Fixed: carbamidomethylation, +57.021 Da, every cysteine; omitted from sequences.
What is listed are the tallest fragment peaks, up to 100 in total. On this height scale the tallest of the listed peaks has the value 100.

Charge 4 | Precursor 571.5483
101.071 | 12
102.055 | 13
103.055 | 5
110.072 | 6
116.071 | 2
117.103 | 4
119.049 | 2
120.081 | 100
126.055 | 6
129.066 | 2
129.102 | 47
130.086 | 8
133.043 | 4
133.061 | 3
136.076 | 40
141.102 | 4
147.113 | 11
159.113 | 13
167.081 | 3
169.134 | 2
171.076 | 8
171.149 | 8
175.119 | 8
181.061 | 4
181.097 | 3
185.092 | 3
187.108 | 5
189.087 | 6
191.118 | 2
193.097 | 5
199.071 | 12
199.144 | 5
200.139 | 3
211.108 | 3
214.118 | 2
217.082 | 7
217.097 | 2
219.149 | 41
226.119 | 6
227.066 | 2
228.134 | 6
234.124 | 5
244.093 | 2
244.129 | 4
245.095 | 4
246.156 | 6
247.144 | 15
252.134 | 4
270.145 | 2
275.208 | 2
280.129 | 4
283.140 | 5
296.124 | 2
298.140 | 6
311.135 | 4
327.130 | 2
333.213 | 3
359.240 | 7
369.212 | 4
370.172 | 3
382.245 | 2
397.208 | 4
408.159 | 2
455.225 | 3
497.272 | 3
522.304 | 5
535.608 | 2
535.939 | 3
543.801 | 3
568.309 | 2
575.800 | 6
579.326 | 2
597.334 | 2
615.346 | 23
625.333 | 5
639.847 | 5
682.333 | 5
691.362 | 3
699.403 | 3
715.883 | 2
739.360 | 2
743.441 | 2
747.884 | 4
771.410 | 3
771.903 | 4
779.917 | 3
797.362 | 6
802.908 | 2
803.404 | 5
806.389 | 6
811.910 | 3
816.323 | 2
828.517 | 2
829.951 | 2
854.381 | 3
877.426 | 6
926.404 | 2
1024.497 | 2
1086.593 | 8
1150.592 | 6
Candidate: ESVVFVQTDKPM[Oxidation]YKPGQSVK (0.90)
Modified residues: oxidation on M12
Molecular formula: C102H163N25O32S
Cleavages seen: 9 of 19
Observed mass: 2282.164 Da
Fragment assignments:
- 101.071: imm. Q
- 102.055: a1
- 120.081: imm. F
- 129.102: y1-H2O
- 130.086: y1-NH3
- 136.076: imm. Y
- 147.113: y1
- 159.113: int. SV-CO
- 171.149: int. VV-CO
- 187.108: int. SV
- 189.087: a2
- 199.071: b2-H2O
- 199.144: int. VV
- 200.139: int. VQ-CO
- 217.082: b2
- 219.149: int. VF-CO
- 228.134: int. VQ
- 244.129: int. DK
- 245.095: int. PM[Oxidation]
- 247.144: int. VF
- 283.140: int. PGQ
- 298.140: b3-H2O
- 333.213: y3
- 370.172: int. PGQS
- 397.208: b4-H2O
- 408.159: int. PM[Oxidation]Y
- 543.801: y10-CH4SO 2+
- 575.800: y10 2+
- 597.334: y6-H2O
- 615.346: y6
- 639.847: y11 2+
- 715.883: y13-CH4SO 2+
- 743.441: y7
- 747.884: y13 2+
- 771.410: b7-H2O
- 779.917: y14-CH4SO 2+
- 802.908: y14-H2O 2+
- 803.404: y14-NH3 2+
- 811.910: y14 2+
- 1086.593: y10-CH4SO
- 1150.592: y10

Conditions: The material is from Rattus norvegicus. Protease: trypsin.